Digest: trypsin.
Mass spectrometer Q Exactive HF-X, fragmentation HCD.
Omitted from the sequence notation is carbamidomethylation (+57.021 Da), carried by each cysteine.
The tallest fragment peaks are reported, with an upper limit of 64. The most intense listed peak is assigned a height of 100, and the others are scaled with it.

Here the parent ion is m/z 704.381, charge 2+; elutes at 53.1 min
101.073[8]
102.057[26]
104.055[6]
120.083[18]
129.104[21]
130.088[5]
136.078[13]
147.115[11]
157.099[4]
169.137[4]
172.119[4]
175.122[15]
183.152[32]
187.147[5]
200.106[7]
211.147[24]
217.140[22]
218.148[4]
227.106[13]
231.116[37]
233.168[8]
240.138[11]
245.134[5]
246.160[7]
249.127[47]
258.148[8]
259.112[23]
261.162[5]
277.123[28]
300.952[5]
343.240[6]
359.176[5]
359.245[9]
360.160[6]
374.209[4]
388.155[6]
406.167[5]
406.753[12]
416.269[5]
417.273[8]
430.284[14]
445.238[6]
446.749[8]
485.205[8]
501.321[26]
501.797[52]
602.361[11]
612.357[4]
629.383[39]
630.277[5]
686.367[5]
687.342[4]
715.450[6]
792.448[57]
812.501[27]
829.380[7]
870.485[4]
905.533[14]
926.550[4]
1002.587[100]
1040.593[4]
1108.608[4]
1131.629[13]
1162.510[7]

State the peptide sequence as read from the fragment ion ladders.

Given a precursor m/z of 704.381 and a charge of 2+, the neutral mass equals 1406.747 Da.

y-ion ladder, read starting at the C-terminus, from H2O plus a proton (19.018):
y1 175.122: +156.104 = R
y2 246.160: +71.038 = A
y3 359.245: +113.085 = L/I
y4 430.284: +71.039 = A
y5 501.321: +71.037 = A
y6 629.383: +128.062 = Q
y7 792.448: +163.065 = Y
y8 905.533: +113.085 = L/I
y9 1002.587: +97.054 = P
y10 1131.629: +129.042 = E
Subtract the last y ion from the whole peptide (MH+): 276.13 = a gap that may be E + F (this step gives no order)

b series (read from the N-terminus; start 1.007, a proton):
b2 277.123: +276.116 = a gap that may be E + F (this step gives no order)
b3 406.167: +129.044 = E

Sequence with mass gaps: {276.116}EPLYQAALAR. Mass does not tell L from I, so L stands for either.

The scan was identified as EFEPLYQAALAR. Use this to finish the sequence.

- EF: calculated 276.111, observed 276.116
The whole peptide comes to 1406.719 Da, against 1406.747 measured.

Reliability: confident, 99%
Fragment assignments: 101.073 = immonium Q; 102.057 = a1; 120.083 = immonium F; 136.078 = immonium Y; 175.122 = y1; 183.152 = int(PL-CO); 211.147 = int(PL); 227.106 = int(EP); 246.160 = y2; 249.127 = a2; 259.112 = b2-H2O; 277.123 = b2; 359.245 = y3; 388.155 = b3-H2O; 406.167 = b3; 430.284 = y4; 501.321 = y5; 501.797 = y9(2+); 612.357 = y6-NH3; 629.383 = y6; 792.448 = y7; 905.533 = y8; 1002.587 = y9; 1131.629 = y10
Another precursor seems to contribute: AQKQEDEPFNNPLAEALAK, 3+, precursor 705.03. Ions: 147.115 = y1; 200.106 = b2; 602.361 = y6; 715.450 = y7; 812.501 = y8; 829.380 = b7; 926.550 = y9; 1040.593 = y10